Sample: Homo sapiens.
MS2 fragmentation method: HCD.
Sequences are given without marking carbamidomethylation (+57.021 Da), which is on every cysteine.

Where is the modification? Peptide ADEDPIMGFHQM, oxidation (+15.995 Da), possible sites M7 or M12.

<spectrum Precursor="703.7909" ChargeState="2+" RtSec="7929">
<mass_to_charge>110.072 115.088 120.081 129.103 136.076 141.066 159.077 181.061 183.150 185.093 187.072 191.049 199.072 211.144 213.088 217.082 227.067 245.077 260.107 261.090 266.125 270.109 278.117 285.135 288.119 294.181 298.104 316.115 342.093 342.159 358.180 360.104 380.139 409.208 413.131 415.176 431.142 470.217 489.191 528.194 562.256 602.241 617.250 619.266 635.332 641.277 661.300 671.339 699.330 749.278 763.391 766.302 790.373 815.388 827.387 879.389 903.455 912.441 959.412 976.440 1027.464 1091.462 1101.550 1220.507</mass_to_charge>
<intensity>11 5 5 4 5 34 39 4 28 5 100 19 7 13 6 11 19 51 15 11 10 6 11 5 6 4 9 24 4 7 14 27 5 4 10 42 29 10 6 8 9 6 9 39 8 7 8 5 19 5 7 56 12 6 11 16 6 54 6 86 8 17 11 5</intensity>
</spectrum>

Position of the modification: M7. Written out: ADEDPIM[+15.9949]GFHQM. Supporting ion data: y2 at 278.117, y3 at 415.176 and y5 at 619.266. Fit: M7, not M12.

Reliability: 99%
Peak annotations: 278.12 -> y2, 415.18 -> y3, 619.27 -> y5, 766.30 -> y6, 879.39 -> y7, 976.44 -> y8, 1091.46 -> y9, 1220.51 -> y10, 187.07 -> b2, 316.12 -> b3, 431.14 -> b4, 528.19 -> b5, 641.28 -> b6, 260.11 -> y2-18, 261.09 -> y2-17, 602.24 -> y5-17, 749.28 -> y6-17, 815.39 -> y7-64, 912.44 -> y8-64, 959.41 -> y8-17, 1027.46 -> y9-64, 298.10 -> b3-18, 413.13 -> b4-18, 159.08 -> a2, 288.12 -> a3, 183.15 -> int(PI-28), 185.09 -> int(DP-28), 211.14 -> int(PI), 213.09 -> int(DP), 217.08 -> int(DE-28), 227.07 -> int(DE-18), 245.08 -> int(DE), 266.13 -> int(HQ), 285.14 -> int(FH), 342.09 -> int(DED-18), 342.16 -> int(GFH), 358.18 -> int(PIM[+15.9949]), 360.10 -> int(DED), 470.22 -> int(GFHQ), 489.19 -> int(M[+15.9949]GFH), 699.33 -> int(PIM[+15.9949]GFH), 110.07 -> Imm-H, 120.08 -> Imm-F